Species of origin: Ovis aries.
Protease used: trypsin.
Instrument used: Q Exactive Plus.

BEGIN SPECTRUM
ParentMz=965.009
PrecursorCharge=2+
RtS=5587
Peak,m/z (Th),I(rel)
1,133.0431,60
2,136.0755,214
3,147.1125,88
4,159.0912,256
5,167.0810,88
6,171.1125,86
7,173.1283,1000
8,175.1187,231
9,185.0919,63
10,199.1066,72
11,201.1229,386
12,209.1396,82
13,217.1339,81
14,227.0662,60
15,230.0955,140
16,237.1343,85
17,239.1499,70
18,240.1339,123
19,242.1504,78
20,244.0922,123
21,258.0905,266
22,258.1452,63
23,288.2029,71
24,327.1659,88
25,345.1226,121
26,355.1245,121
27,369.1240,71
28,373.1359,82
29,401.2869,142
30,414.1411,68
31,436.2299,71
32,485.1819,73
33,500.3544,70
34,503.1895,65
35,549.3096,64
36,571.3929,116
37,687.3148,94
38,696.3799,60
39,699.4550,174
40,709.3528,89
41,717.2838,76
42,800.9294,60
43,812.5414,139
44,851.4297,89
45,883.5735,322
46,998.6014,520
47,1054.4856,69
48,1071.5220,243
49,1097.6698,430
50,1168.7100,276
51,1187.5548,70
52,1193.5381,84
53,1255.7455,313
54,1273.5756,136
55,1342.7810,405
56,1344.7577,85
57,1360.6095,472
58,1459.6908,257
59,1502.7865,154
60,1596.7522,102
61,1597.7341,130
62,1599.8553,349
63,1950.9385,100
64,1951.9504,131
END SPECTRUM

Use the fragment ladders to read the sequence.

Given a precursor m/z of 965.009 and a charge of 2+, the neutral mass equals 1928.003 Da.

The y series is read from the C-terminus and starts from water plus a proton (19.018):
y1 175.1187: +156.1009 = R
y2 288.2029: +113.0842 = L/I
y3 401.2869: +113.0840 = L/I
y4 500.3544: +99.0675 = V
y5 571.3929: +71.0385 = A
y6 699.4550: +128.0621 = Q
y7 812.5414: +113.0864 = L/I
y8 883.5735: +71.0321 = A
y9 998.6014: +115.0279 = D
y10 1097.6698: +99.0684 = V
y11 1168.7100: +71.0402 = A
y12 1255.7455: +87.0355 = S
y13 1342.7810: +87.0355 = S
y15 1599.8553: +257.0743 = a gap consistent with C(+57.02) + P
The gap from the last y ion to the whole peptide (MH+) is 329.16, which corresponds to a gap that this step does not resolve

From these steps alone: <329.16><257.0743>SSAVDALQAVLLR. Read L as L or I.

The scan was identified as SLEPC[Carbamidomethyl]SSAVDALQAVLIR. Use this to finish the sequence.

- SLE: calculated 329.159, observed 329.16
- PC[Carbamidomethyl]: calculated 257.083, observed 257.0743
Peptide mass: 1928.004 Da (calculated).

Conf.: very strong
Peak identities: y1+ +R 175.1187 | y2+ +I 288.2029 | y3+ +L 401.2869 | y4+ +V 500.3544 | y5+ +A 571.3929 | y6+ +Q 699.4550 | y7+ +L 812.5414 | y8+ +A 883.5735 | y9+ +D 998.6014 | y10+ +V 1097.6698 | y11+ +A 1168.7100 | y12+ +S 1255.7455 | y13+ +S 1342.7810 | y14+ +C[Carbamidomethyl] 1502.7865 | y15+ +P 1599.8553 | b2+ +SL 201.1229 | a2+ 173.1283 | internal AV 171.1125 | internal PC[Carbamidomethyl]-CO 230.0955 | internal SAV-H2O 240.1339 | internal LQ 242.1504 | internal PC[Carbamidomethyl] 258.0905 | internal SAV 258.1452 | internal PC[Carbamidomethyl]S 345.1226 | internal PC[Carbamidomethyl]SSA 503.1895 | imm. C(cam) 133.0431